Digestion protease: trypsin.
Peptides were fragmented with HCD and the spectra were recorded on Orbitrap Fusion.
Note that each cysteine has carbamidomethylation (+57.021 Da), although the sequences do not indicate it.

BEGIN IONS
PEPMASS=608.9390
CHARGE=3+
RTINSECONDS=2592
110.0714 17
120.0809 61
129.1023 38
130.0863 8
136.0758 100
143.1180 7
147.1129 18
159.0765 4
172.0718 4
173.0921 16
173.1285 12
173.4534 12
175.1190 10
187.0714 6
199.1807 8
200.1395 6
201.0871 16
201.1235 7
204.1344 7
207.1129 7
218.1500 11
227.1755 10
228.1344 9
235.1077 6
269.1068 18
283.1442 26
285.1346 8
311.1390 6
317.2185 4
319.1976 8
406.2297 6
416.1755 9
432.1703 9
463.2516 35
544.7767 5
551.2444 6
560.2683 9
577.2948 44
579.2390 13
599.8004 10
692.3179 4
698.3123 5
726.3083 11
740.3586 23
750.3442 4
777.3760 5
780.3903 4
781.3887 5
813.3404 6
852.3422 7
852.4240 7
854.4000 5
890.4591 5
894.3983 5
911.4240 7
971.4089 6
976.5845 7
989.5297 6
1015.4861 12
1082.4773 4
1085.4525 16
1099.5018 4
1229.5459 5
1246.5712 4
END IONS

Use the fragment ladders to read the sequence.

Precursor: m/z 608.9390; charge: 3+; neutral mass: 1823.795 Da.

Here is the y series, read from the C-terminus and starting from water plus a proton (19.018):
y1 147.1129: +128.0951 = K
y2 218.1500: +71.0371 = A
y3 319.1976: +101.0476 = T
y4 406.2297: +87.0321 = S
y5 463.2516: +57.0219 = G
y6 577.2948: +114.0432 = N
y7 740.3586: +163.0638 = Y
y8 854.4000: +114.0414 = N
y9 911.4240: +57.0240 = G
y11 1099.5018: +188.0778 = possibly G + M, or S + T
y12 1246.5712: +147.0694 = F
Delta mass, final y ion to intact peptide (MH+): 578.23 = an unresolved gap

b series | from N-terminus | start H+ (1.007):
b2 311.1390: +310.1317 = possibly F + Y
b4 579.2390: +268.1000 = possibly H + M
b5 726.3083: +147.0693 = F
b6 813.3404: +87.0321 = S
b8 971.4089: +158.0685 = possibly A + S, or G + T
b9 1085.4525: +114.0436 = N

The complement of y 911.4240 lies 101.05 from b 813.3404: T

Result: [gap 310.1317][gap 268.1000]FSTGNYNGSTAK, incomplete where a mass is shown.

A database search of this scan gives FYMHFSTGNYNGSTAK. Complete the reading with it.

FY accounts for the 310.1317 gap (calc. 310.132).
MH accounts for the 268.1000 gap (calc. 268.099).
Its calculated mass is 1823.794 Da, and the precursor gives 1823.795.

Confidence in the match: 99%
Annotation: 136.0758 = Imm-Y, 120.0809 = Imm-F, 577.2948 = y6, 129.1023 = y1-H2O, 463.2516 = y5, 283.1442 = a2, 740.3586 = y7, 269.1068 = int(MH), 147.1129 = y1, 110.0714 = Imm-H, 173.0921 = int(TA), 1085.4525 = b9, 579.2390 = b4, 726.3083 = b5, 218.1500 = y2, 432.1703 = int(YMH), 560.2683 = y6-NH3, 416.1755 = int(MHF), 319.1976 = y3, 130.0863 = y1-NH3, 285.1346 = int(HF), 911.4240 = y9, 201.1235 = y2-NH3, 207.1129 = int(FS-CO), 813.3404 = b6, 551.2444 = a4, 406.2297 = y4, 311.1390 = b2, 235.1077 = int(FS), 971.4089 = b8, 200.1395 = y2-H2O, 854.4000 = y8, 894.3983 = y9-NH3, 1229.5459 = y12-NH3, 698.3123 = a5, 692.3179 = y13 2+, 1082.4773 = y11-NH3, 1246.5712 = y12, 172.0718 = int(GN), 159.0765 = int(TG), 1099.5018 = y11